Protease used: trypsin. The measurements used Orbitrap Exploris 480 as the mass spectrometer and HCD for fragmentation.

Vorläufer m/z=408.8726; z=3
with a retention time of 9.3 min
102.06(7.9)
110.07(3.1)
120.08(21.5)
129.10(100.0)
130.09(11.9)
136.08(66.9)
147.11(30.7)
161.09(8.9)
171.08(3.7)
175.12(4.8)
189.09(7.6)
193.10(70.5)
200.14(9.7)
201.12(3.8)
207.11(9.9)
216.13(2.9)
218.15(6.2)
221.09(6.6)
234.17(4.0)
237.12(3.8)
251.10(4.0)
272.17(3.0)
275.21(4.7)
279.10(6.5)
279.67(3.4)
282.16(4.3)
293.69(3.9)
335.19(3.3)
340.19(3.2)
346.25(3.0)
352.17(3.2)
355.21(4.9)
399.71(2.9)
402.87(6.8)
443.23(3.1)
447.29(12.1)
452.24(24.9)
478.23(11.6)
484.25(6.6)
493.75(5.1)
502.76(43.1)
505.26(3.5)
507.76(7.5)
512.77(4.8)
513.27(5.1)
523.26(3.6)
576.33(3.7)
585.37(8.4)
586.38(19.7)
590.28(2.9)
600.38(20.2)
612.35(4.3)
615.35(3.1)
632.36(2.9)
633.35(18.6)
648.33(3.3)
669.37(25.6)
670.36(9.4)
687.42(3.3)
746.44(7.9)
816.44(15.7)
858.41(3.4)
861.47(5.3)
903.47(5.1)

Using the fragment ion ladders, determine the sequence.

In neutral form, the 3+ precursor at m/z 408.8726 has a mass of 1223.596 Da.

y ladder as read from the C-terminus, with water plus a proton (19.018) as the base:
y1 147.11: +128.09 = K
y2 218.15: +71.04 = A
y3 355.21: +137.06 = H
y4 484.25: +129.04 = E
y5 612.35: +128.10 = K
y6 669.37: +57.02 = G
y7 816.44: +147.07 = F
y8 903.47: +87.03 = S
Step from the final y ion to the whole peptide (MH+): 321.13 = unidentified residues

That gives <321.13>SFGKEHAK; these steps do not settle the rest.

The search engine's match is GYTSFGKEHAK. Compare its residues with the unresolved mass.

Gap 321.13 -> GYT (321.132)
Its calculated mass is 1223.593 Da, and the precursor gives 1223.596.

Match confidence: 99%
Peak labels: 102.06 = imm. E; 110.07 = imm. H; 120.08 = imm. F; 129.10 = y1-H2O; 130.09 = y1-NH3; 136.08 = imm. Y; 147.11 = y1; 161.09 = internal-TS-CO; 171.08 = internal-TS-H2O; 189.09 = internal-TS; 193.10 = a2; 201.12 = y2-NH3; 218.15 = y2; 221.09 = b2; 335.19 = y6^2; 355.21 = y3; 402.87 = precursor-H2O^3; 443.23 = y8-H2O^2; 452.24 = y8^2; 484.25 = y4; 493.75 = y9-H2O^2; 502.76 = y9^2; 612.35 = y5; 669.37 = y6; 816.44 = y7; 903.47 = y8
Likely co-fragmented peptide: AKYDIGETAKK, charge 3, m/z 408.56; its peaks: 200.14 = b2; 275.21 = y2; 346.25 = y3; 447.29 = y4; 478.23 = b4; 576.33 = y5; 633.35 = y6; 648.33 = b6; 746.44 = y7; 861.47 = y8